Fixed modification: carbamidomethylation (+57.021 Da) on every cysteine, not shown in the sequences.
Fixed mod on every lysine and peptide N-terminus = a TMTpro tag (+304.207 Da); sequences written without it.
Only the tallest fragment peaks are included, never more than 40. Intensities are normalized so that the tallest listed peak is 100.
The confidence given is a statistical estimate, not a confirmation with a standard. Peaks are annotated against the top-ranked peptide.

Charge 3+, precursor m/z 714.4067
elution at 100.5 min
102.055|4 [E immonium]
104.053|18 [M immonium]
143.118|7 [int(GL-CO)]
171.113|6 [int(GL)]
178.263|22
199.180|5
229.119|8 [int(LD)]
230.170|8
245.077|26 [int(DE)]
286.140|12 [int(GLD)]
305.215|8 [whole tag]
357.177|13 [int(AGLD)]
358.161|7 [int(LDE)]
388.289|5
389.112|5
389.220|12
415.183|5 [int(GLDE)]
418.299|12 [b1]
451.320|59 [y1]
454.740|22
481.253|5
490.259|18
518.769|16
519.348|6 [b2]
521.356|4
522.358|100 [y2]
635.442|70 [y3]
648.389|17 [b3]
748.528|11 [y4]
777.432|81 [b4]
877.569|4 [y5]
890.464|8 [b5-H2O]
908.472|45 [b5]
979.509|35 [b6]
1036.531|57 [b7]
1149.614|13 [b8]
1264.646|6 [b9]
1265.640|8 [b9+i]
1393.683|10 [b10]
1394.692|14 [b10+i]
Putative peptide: LTEEMAGLDEIIAK, 0.99
Modified residues: only the fixed ones
Chemical formula: C82[13C]14H163N17[15N]4O30S
Calculated monoisotopic mass: 2140.1947 Da
Backbone bonds with an ion: 13 of 13
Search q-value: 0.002
Taxon: Mus musculus
Observed mass: 2140.198 Da
Stretches of unproven order: none

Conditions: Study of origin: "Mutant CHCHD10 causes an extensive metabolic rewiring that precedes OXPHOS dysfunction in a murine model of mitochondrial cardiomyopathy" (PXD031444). Species: Mus musculus. The sample: material: heart. Enzymatic digestion was performed using trypsin. Tandem mass spectra were obtained on Orbitrap Fusion Lumos by means of HCD fragmentation.